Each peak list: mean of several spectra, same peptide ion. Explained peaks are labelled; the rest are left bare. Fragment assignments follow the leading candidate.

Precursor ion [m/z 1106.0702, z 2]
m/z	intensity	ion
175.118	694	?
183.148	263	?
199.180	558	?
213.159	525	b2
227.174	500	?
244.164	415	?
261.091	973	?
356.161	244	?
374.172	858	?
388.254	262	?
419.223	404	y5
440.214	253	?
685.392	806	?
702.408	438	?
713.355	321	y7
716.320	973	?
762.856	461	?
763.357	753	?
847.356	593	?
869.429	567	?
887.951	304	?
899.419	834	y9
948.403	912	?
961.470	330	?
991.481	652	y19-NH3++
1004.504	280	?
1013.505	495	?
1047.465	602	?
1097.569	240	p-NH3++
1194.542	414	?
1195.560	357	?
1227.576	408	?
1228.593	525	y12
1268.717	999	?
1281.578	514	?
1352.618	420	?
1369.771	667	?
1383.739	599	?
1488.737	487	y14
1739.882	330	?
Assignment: VLAPINDFIN[Deamidated]TLN[Deamidated]AFFSAGGK
Estimated confidence: moderate, 75%
Next best: VLAPIN[Deamidated]DFINTLN[Deamidated]AFFSAGGK (very low, 10%)
The site of the modification is ambiguous.
Protein's organism: Escherichia coli

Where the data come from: Species sampled: Escherichia coli. Fragmentation method: HCD.